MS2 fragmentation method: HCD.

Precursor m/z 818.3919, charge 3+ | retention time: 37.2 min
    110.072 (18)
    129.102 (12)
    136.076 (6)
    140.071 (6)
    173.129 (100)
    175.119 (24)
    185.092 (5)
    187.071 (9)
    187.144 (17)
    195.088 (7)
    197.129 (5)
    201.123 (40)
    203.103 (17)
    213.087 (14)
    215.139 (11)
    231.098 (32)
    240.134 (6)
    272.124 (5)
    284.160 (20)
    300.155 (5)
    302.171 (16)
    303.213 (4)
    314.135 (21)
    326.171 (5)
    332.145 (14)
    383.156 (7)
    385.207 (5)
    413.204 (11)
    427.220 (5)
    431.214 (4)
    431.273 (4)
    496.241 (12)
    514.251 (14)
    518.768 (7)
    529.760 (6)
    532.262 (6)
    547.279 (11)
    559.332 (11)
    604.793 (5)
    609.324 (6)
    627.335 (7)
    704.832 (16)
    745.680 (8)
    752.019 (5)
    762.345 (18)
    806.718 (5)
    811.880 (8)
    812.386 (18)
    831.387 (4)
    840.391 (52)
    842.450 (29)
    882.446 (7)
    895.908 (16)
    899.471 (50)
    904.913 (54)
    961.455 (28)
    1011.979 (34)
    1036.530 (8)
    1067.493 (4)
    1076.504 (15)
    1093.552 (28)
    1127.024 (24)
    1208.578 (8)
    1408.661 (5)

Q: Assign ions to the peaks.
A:
mz,ion
175.119,y1
303.213,y2
431.273,y3
559.332,y4
842.450,y7
899.471,y8
1036.530,y9
518.768,y9 2+
1093.552,y10
547.279,y10 2+
1208.578,y11
604.793,y11 2+
1408.661,y13
704.832,y13 2+
762.345,y14 2+
811.880,y15 2+
840.391,y16 2+
904.913,y17 2+
961.455,y18 2+
1011.979,y19 2+
1076.504,y20 2+
1127.024,y21 2+
201.123,b2
302.171,b3
431.214,b4
532.262,b5
882.446,y8-NH3
831.387,y16-H2O 2+
895.908,y17-H2O 2+
1067.493,y20-H2O 2+
284.160,b3-H2O
413.204,b4-H2O
514.251,b5-H2O
627.335,b6-H2O
173.129,a2
812.386,precursor-H2O 3+
187.071,EG internal
187.144,LT-CO internal
195.088,GH internal
197.129,LT-H2O internal
203.103,TE-CO internal
213.087,TE-H2O internal
215.139,LT internal
231.098,TE internal
272.124,GVD internal
300.155,IEG internal
314.135,TET-H2O internal
332.145,TET internal
110.072,imm. H

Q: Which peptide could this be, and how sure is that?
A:
1. SLTETIEGVDAEDGHGPGEQQKR - 99%

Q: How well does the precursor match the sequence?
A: m/z (calc) = 818.3895; error = +3.0 ppm.

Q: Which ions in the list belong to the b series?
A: b2, b3, b4 and b5.

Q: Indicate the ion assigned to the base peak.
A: m/z 173.129 is assigned as a2, that is, the first 2 residues (SL), charge 1+, minus CO.